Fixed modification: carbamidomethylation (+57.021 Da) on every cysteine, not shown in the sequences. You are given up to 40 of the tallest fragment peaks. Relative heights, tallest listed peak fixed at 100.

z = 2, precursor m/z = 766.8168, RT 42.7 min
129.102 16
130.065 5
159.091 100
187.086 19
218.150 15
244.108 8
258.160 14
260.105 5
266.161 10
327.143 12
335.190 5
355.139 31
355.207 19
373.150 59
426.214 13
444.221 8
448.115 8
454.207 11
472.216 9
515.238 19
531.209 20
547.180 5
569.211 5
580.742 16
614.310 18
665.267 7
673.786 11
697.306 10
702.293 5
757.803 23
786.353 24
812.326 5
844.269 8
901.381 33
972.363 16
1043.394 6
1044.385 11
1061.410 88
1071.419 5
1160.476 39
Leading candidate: EGWVCDGDVCHKA [99%]
Modifications: only the fixed ones | Elemental formula: C63H93N19O22S2 | Theoretical neutral mass: 1531.6184 Da | Intensity explained: 81% | Bond coverage: 10 of 12 | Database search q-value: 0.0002
Interpreted peaks: {"159.091": "Imm-W", "218.150": "y2", "244.108": "internal GW", "260.105": "internal VC", "266.161": "internal HK", "355.139": "b3-H2O", "355.207": "y3", "373.150": "b3", "444.221": "a4", "448.115": "internal CDGD", "454.207": "b4-H2O", "472.216": "b4", "515.238": "y4", "531.209": "y9++", "580.742": "y10++", "614.310": "y5", "665.267": "y11-NH3++", "673.786": "y11++", "702.293": "y12++", "757.803": "precursor-H2O++", "786.353": "y7", "901.381": "y8", "1043.394": "y9-H2O", "1044.385": "y9-NH3", "1061.410": "y9", "1160.476": "y10"}

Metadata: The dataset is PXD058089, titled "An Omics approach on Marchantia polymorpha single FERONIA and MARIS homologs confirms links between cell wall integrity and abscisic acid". Origin (species): Marchantia polymorpha. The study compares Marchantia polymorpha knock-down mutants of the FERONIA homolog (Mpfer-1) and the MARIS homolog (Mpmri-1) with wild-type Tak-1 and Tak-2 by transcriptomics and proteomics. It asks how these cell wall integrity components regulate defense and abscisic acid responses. Recorded for this sample: run type: fraction series; material: thallus with rhizoids; pooled conditions: Tak-1, Tak-2, Mpfer-1, Mpmri-1; extract: strong cation exchange fractionation; fraction: SCX fraction 7. Proteolysis: trypsin. Mass spectrometer Q Exactive Plus, fragmentation HCD.